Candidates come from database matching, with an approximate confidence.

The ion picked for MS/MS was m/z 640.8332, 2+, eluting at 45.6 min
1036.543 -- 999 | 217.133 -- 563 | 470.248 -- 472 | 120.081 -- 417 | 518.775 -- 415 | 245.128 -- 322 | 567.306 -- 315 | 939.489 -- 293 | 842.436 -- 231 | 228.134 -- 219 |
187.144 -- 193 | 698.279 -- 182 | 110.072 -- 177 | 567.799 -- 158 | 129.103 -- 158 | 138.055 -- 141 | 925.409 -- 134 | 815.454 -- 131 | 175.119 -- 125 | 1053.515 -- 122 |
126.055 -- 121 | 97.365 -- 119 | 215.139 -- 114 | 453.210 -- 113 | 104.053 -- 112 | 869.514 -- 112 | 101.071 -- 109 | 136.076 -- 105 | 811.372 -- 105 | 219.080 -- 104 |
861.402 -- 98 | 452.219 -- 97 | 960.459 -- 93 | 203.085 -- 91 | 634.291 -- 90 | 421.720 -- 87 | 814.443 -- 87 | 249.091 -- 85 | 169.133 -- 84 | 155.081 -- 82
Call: FPPPPLAEQER
Estimated probability: 0.98
Mods: none
Molecular formula: C59H89N15O17
Theoretical neutral mass: 1279.6561 Da
Precursor mass error: -3.3 ppm
Matched intensity: 56%
Bond coverage: 5 of 10
Taxon: Paracoccus denitrificans
Order not shown by the fragments: P5-E10
Fragment ions: Imm-Q at 101.07 | Imm-F at 120.08 | y1 at 175.12 | a2 at 217.13 | b2 at 245.13 | y7(2+) at 421.72 | y8(2+) at 470.25 | y9(2+) at 518.78 | y10(2+) at 567.31 | y7 at 842.44 | y8 at 939.49 | y9 at 1036.54

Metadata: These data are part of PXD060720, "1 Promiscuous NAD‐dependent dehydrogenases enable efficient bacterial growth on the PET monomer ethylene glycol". The sample is from Paracoccus denitrificans SD1. Recorded for this sample: material: cells. Peptides were produced with trypsin as the protease. Run on Orbitrap Exploris 480, fragmented with HCD.